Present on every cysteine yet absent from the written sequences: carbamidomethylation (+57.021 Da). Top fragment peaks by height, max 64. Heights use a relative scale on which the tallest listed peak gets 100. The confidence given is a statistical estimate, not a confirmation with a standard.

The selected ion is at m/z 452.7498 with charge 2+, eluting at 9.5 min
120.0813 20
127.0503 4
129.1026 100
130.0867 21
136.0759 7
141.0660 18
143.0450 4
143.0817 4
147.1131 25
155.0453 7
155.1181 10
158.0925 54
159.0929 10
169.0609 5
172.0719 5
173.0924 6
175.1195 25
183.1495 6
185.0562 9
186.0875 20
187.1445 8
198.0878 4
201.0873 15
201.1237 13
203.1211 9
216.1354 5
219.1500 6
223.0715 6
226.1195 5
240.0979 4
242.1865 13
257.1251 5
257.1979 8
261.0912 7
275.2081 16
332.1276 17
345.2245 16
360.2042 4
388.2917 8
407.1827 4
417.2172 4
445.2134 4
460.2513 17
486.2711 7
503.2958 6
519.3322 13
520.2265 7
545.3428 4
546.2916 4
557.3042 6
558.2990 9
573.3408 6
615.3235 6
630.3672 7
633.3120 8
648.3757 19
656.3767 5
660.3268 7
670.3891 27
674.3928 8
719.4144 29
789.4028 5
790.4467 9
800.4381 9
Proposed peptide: NAAEMLKK
Confidence in the match: 99%
Chemical formula: C38H69N11O12S | Calculated mass: 903.4848 Da | Precursor error: +0.3 ppm | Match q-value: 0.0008 | Precursor neutral mass: 903.485 Da | Stretches of unproven order: none
Identified fragments:
  129.1026 y1-H2O
  130.0867 y1-NH3
  147.1131 y1
  158.0925 a2
  169.0609 b2-NH3
  186.0875 b2
  240.0979 b3-NH3
  257.1251 b3
  257.1979 y2-H2O
  275.2081 y2
  332.1276 int. AEM
  388.2917 y3
  445.2134 int. AEML
  519.3322 y4
  630.3672 y5-H2O
  648.3757 y5
  719.4144 y6
  790.4467 y7

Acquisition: The enzyme used for digestion was trypsin. The instrument in this experiment was Q Exactive; ions were fragmented by HCD.